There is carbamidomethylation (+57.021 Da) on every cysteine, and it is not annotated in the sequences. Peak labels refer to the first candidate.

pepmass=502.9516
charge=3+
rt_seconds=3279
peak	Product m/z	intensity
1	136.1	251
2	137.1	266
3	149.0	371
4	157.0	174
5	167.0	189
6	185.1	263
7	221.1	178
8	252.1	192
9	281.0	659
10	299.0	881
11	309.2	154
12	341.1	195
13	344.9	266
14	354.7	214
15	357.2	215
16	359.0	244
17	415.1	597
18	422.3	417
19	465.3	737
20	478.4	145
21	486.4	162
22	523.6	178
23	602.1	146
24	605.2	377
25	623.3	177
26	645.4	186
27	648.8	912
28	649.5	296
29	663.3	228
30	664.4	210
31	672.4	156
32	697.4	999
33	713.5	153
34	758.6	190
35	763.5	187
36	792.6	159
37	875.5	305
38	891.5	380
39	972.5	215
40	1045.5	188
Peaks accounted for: 252.1 (y2); 309.2 (y3); 422.3 (y4); 605.2 (y10^2); 648.8 (y11^2); 697.4 (y12^2); 465.3 (y12^3); 137.1 (y1-H2O); 136.1 (imm(Y))
Ranking: {"LPSYFVR(+10)PDLGPK(+8)": 0.99}
Modifications: a heavy SILAC label on R7 and a heavy SILAC label on K13
Theoretical neutral mass: 1505.8361 Da
Mass error: -2.1 ppm
Intensity explained: 35%
Protein: Lysine-specific demethylase 3B (KDM3B, Q7LBC6)
Position in protein: 1527-1539
Neutral mass: 1505.833 Da
Stretches of unproven order: Y4-D9, P12-K13

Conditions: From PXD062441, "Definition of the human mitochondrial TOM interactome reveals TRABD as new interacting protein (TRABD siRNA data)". Species sampled: Homo sapiens. Experimental condition: strain: HEK293 Flp-In T-REx; material: whole cell lysate; medium: SILAC DMEM high glucose with 10% dialyzed FBS; time: 72 h after siRNA transfection; silac mix: TRABD siRNA versus non-targeting siRNA. Cleavage enzyme: trypsin. Instrument used: Orbitrap Ascend. Fragmentation used: HCD. The fragment scans are low resolution (about ±0.5 m/z).